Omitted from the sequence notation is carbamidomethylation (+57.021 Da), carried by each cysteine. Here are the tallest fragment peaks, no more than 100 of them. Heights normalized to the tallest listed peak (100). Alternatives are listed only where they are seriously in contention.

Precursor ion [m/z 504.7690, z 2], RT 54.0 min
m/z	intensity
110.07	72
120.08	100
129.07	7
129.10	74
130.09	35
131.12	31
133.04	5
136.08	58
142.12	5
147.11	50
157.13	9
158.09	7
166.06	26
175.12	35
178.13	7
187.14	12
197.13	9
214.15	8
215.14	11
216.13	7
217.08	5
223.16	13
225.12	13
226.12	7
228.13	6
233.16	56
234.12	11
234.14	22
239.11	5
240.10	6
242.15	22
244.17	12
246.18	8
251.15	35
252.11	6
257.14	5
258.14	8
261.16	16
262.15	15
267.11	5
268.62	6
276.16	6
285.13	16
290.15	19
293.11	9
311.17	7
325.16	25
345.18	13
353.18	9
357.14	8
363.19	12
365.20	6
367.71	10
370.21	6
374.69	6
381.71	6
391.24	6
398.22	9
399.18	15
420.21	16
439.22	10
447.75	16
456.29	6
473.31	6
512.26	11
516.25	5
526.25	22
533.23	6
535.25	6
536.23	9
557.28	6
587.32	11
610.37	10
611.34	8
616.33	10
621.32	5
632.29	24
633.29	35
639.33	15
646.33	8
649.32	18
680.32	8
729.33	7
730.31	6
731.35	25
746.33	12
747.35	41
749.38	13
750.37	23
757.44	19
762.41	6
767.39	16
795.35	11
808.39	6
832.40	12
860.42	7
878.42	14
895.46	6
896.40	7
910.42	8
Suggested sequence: LQQLYESK, probability 0.99
Modifications: none
Theoretical neutral mass: 1007.5288 Da
Bond coverage: 7 of 7
Source protein: Coiled-coil domain-containing protein 186 (Ccdc186, Q8C9S4)
Location: 379-386
Organism: Mus musculus
Peak identities: 129.10: y1-18 | 130.09: y1-17 | 136.08: imm(Y) | 147.11: y1 | 214.15: a2 | 216.13: y2-18 | 225.12: b2-17 | 234.14: y2 | 242.15: b2 | 311.17: y5-18(2+) | 345.18: y3-18 | 353.18: b3-17 | 363.19: y3 | 370.21: b3 | 439.22: y7-18(2+) | 526.25: y4 | 621.32: y5-18 | 639.33: y5 | 749.38: y6-18 | 750.37: y6-17 | 767.39: y6 | 878.42: y7-17 | 895.46: y7

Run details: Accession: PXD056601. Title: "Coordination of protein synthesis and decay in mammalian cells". The sample material stems from Mus musculus. Digestion protease: trypsin. Acquisition details: instrument Orbitrap Exploris 480, fragmentation HCD.